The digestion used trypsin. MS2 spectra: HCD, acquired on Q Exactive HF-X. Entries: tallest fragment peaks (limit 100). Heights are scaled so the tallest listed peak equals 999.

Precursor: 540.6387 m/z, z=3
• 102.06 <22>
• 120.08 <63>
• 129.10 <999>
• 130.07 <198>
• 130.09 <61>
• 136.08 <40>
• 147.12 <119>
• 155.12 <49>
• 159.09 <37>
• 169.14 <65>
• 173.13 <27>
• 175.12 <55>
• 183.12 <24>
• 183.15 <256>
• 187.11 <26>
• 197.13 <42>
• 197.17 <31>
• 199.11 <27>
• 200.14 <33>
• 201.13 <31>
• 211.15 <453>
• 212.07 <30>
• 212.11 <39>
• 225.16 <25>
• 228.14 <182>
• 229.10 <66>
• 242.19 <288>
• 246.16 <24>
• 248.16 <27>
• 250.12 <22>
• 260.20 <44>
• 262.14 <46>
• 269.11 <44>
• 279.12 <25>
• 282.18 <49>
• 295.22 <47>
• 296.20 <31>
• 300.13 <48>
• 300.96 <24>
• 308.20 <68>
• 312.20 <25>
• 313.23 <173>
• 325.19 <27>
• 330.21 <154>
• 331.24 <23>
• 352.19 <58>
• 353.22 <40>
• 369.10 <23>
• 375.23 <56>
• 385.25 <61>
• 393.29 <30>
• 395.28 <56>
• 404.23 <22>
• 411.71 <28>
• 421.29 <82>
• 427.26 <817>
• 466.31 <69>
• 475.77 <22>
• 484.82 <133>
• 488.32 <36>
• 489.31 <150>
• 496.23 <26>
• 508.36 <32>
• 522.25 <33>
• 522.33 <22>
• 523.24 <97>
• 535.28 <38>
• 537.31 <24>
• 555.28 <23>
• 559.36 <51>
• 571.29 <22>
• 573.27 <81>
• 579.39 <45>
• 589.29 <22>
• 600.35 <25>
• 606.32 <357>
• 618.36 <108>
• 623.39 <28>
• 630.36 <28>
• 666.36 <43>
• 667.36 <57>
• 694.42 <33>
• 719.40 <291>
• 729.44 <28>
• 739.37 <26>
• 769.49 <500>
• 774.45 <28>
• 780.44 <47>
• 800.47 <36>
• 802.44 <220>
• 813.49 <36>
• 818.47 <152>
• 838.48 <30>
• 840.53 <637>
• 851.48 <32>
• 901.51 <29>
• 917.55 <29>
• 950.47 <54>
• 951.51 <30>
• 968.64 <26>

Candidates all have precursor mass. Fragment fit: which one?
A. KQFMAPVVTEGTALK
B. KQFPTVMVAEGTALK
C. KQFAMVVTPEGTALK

Option A.

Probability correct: 99%
Peak identities: [(102.06, "E immonium"), (120.08, "F immonium"), (129.10, "y1-H2O"), (130.09, "y1-NH3"), (147.12, "y1"), (242.19, "y2-H2O"), (260.20, "y2"), (313.23, "y3-H2O"), (331.24, "y3"), (352.19, "b6²⁺"), (404.23, "b3"), (489.31, "y5"), (535.28, "b4"), (589.29, "b5-NH3"), (606.32, "b5"), (618.36, "y6"), (719.40, "y7"), (774.45, "a7"), (802.44, "b7"), (818.47, "y8"), (901.51, "b8"), (917.55, "y9")]